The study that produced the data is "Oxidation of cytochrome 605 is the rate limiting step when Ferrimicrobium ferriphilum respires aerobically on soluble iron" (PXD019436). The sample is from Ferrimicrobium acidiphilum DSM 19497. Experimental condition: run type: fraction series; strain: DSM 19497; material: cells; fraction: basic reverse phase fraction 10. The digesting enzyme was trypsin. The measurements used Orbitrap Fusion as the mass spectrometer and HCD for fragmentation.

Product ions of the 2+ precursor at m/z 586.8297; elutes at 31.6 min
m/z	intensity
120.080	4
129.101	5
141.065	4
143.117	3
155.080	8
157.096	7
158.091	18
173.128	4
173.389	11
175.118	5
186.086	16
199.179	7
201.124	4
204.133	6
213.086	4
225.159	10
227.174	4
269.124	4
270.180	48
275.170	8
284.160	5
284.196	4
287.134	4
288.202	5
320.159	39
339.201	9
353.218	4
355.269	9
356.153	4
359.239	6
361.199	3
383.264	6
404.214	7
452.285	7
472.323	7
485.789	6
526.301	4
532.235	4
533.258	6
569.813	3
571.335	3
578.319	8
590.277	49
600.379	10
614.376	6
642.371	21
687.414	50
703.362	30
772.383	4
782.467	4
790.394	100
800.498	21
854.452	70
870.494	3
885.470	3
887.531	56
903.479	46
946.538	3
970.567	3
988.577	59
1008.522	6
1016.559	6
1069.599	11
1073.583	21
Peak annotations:
- y2 +GK, 204.133
- y3 +A, 275.170
- y4 +E, 404.214
- y5 +E, 533.258
- y6 +G, 590.277
- y7 +I, 703.362
- y8 +S, 790.394
- y9 +L, 903.479
- y10 +L, 1016.559
- y11 +G, 1073.583
- b2 +VG, 157.096
- b3 +L, 270.180
- b4 +L, 383.264
- y8-H2O, 772.383
- y9-H2O, 885.470
- b5-H2O, 452.285
- b11-H2O, 1008.522
- a2, 129.101
- a4, 355.269
- precursor-NH3++, 578.319
- int LS-CO, 173.128
- int LL-CO, 199.179
- int LS, 201.124
- int LL, 227.174
- int GLL, 284.196
Sequence: VGLLSIGEEAGK (prob. 99%)
Modifications: none
Explained intensity: 44%
Cleavages seen: 10 of 11
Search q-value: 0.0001
Protein match: Phosphate acyltransferase (plsX, A0A0D8FVR4)
Protein positions: 171-182
Species: Ferrimicrobium acidiphilum
Order not fixed by the main ion series: G11-K12
Another precursor seems to contribute: NATSLSQLALR, 2+, precursor 587.33. Ions: y1 175.118, b2 186.086, b3 287.134, y2 288.202, y3 359.239, y4 472.323, y5 600.379, y6 687.414, y7 800.498, y8 887.531, y9 988.577